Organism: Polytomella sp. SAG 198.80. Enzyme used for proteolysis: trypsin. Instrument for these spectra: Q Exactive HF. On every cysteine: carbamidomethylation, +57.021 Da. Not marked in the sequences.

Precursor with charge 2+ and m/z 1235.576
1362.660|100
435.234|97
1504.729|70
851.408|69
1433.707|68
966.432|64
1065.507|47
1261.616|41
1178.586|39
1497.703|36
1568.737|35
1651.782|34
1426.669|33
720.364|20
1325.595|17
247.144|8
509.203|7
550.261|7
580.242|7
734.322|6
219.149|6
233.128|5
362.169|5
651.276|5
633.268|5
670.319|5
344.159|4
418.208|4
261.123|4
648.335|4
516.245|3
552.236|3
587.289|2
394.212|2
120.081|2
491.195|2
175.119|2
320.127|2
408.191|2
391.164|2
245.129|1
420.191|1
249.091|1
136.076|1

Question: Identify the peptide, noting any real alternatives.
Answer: VFFPYTM[Oxidation]AATM[Oxidation]LVDMGIDPYR
Match probability: 0.99

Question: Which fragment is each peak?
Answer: y1 = 175.119, y3 = 435.234, y4 = 550.261, y6 = 720.364, y7 = 851.408, y8 = 966.432, y9 = 1065.507, y10 = 1178.586, y12 = 1426.669, y13 = 1497.703, y14 = 1568.737, b2 = 247.144, b3 = 394.212, b13 = 1504.729, y3-NH3 = 418.208, y11-CH4SO = 1261.616, y13-CH4SO = 1433.707, y15-CH4SO = 1651.782, a2 = 219.149, internal-PY-CO = 233.128, internal-FP = 245.129, internal-TM[Oxidation] = 249.091, internal-PY = 261.123, internal-TM[Oxidation]A = 320.127, internal-PYT-H2O = 344.159, internal-PYT = 362.169, internal-TM[Oxidation]AA = 391.164, internal-FPY = 408.191, internal-PYTM[Oxidation] = 509.203, internal-PYTM[Oxidation]A = 580.242, internal-PYTM[Oxidation]AA = 651.276, imm. F = 120.081, imm. Y = 136.076

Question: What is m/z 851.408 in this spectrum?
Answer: m/z 851.408 = y7; the last 7 residues (MGIDPYR), charge 1+.